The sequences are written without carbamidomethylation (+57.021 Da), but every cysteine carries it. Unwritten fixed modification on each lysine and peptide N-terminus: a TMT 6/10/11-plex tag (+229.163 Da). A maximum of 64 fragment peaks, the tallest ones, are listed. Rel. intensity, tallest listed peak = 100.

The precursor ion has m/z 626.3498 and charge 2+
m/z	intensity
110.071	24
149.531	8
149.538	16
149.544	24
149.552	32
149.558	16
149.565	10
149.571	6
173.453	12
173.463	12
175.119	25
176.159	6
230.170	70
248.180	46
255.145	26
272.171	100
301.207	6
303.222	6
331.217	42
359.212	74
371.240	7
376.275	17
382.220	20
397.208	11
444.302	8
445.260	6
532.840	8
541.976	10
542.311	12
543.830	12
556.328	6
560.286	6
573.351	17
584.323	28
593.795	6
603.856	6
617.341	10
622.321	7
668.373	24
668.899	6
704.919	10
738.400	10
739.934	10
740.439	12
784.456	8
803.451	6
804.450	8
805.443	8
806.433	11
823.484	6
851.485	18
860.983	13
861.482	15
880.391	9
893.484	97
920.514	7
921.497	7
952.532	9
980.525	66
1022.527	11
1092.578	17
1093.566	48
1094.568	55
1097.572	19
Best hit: EPQPGLEPR
Est. probability: 99%
Chemical formula: C52[13C]4H91N14[15N]O17 | Theoretical neutral mass: 1250.6822 Da | Intensity explained: 50% | Protein: Mitogen-activated protein kinase kinase kinase 6 (MAP3K6, O95382) | Measured neutral mass: 1250.685 Da | Stretches of unproven order: P2-Q3, P4-G5
Marked peaks:
272.171: y2
893.484: y8
359.212: b1
230.170: cleaved tag
980.525: b7
331.217: a1
584.323: b3
255.145: y2-NH3
175.119: y1
668.373: y6
851.485: b6
397.208: PGLE internal
738.400: b5
617.341: p-H2O²⁺
952.532: a7
622.321: PQPGLE internal
556.328: a3
823.484: a6

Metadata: Organism of origin: Homo sapiens. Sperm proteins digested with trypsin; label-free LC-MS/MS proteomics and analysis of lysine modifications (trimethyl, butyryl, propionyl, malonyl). The sample: material: sperm from semen; clinical group: normal. The digestion used trypsin. Instrument: Orbitrap Fusion; fragmentation: HCD.